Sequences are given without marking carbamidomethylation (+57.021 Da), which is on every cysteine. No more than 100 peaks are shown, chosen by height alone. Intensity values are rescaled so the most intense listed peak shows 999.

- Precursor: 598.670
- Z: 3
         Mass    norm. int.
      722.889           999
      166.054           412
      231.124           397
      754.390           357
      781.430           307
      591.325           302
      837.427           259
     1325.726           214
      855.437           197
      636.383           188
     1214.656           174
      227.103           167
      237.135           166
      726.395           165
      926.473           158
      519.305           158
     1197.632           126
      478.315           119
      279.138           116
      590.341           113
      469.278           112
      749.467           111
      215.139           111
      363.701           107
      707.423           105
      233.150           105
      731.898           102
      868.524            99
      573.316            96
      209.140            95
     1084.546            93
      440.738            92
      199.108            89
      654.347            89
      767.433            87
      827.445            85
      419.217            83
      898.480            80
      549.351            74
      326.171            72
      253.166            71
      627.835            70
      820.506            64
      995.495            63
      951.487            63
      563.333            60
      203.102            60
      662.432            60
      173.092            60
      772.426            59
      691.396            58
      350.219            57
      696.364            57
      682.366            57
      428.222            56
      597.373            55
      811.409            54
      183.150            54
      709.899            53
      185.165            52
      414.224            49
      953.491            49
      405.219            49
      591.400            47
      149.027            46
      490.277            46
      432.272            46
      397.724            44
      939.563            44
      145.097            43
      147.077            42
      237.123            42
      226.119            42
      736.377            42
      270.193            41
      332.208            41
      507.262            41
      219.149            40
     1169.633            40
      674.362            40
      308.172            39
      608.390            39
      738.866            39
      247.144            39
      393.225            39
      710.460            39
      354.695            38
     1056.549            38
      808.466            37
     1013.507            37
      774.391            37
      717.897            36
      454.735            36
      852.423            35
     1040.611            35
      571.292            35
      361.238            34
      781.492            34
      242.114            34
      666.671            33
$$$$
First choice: LRGYTYTASAIKHVIT
Posterior probability: 99%
Calculated monoisotopic mass: 1792.9836 Da
Intensity explained: 55%
Backbone bonds with an ion: 12 of 15
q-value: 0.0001
Neutral mass: 1792.988 Da
Assignments:
m/z 145.097: internal-TA-CO
m/z 173.092: internal-TA
m/z 209.140: internal-HV-CO
m/z 215.139: y2-H2O
m/z 233.150: y2
m/z 237.135: internal-HV
m/z 253.166: b2-NH3
m/z 270.193: b2
m/z 350.219: internal-HVI
m/z 419.217: b7-H2O++
m/z 428.222: b7++
m/z 454.735: b8-H2O++
m/z 469.278: y4
m/z 478.315: internal-IKHV
m/z 490.277: b4
m/z 507.262: b9++
m/z 563.333: a5
m/z 573.316: b5-H2O
m/z 591.325: b5
m/z 710.460: y6
m/z 722.889: b13-H2O++
m/z 726.395: a6
m/z 731.898: b13++
m/z 736.377: b6-H2O
m/z 754.390: b6
m/z 772.426: b14-H2O++
m/z 781.430: b14++
m/z 781.492: y7
m/z 827.445: a7
m/z 837.427: b7-H2O
m/z 855.437: b7
m/z 868.524: y8
m/z 898.480: a8
m/z 926.473: b8
m/z 939.563: y9
m/z 995.495: b9-H2O
m/z 1013.507: b9
m/z 1040.611: y10
m/z 1056.549: a10
m/z 1084.546: b10
m/z 1169.633: a11
m/z 1197.632: b11
m/z 1325.726: b12

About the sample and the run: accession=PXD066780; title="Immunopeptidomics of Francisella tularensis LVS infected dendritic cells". The analysis was done without digesting the sample with a protease. Data acquired on Q Exactive.